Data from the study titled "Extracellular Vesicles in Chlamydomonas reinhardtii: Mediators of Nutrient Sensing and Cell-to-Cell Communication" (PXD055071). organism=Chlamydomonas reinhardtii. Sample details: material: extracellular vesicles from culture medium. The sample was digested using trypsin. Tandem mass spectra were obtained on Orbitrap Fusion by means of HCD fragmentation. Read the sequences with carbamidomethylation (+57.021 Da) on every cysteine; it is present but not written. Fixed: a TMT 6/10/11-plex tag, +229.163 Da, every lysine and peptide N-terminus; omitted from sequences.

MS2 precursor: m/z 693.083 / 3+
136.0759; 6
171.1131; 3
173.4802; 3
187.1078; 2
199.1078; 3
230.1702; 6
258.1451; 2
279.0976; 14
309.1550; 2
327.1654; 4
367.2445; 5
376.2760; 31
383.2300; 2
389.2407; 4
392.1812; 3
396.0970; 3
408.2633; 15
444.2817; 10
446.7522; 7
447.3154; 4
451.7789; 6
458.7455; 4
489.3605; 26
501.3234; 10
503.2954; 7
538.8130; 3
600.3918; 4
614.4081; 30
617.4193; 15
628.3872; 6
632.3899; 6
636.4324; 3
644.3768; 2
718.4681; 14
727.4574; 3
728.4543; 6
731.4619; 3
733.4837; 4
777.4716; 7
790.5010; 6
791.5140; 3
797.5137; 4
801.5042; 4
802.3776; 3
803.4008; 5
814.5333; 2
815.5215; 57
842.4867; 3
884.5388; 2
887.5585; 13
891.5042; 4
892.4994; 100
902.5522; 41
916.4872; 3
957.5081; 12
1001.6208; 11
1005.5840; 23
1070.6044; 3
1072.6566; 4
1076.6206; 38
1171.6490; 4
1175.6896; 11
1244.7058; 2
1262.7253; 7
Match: GLTIYDLAVSPTQLK
Assignment confidence: 99%
Other possibilities: none in contention
Modified residues: only the fixed ones
Formula: C90[13C]8H163N19[15N]2O27
Calculated monoisotopic mass: 2076.2236 Da
Explained intensity: 77%
Backbone bonds with an ion: 12 of 14
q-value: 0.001
Protein match: Pherophorin domain-containing protein (CHLRE_06g272250v5, A0A2K3DNE7)
Position in protein: 135-149
Organism: Chlamydomonas reinhardtii
Residues whose order the peaks leave open: G1-T3
Peak assignments: y1 +K (376.2760); y2 +L (489.3605); y3 +Q (617.4193); y4 +T (718.4681); y5 +P (815.5215); y5++ (408.2633); y6 +S (902.5522); y6++ (451.7789); y7 +V (1001.6208); y8 +A (1072.6566); b3 +GLT (501.3234); b4 +I (614.4081); b5 +Y (777.4716); b6 +D (892.4994); b7 +L (1005.5840); b8 +A (1076.6206); b9 +V (1175.6896); b10 +S (1262.7253); y3-NH3 (600.3918); y5-H2O (797.5137); y6-H2O (884.5388); b10-H2O (1244.7058); AV internal (171.1131); VS internal (187.1078); PT internal (199.1078); AVS internal (258.1451); YD internal (279.0976); PTQ-H2O internal (309.1550); PTQ internal (327.1654); IYD internal (392.1812); Imm-Y (136.0759); tag ion (230.1702)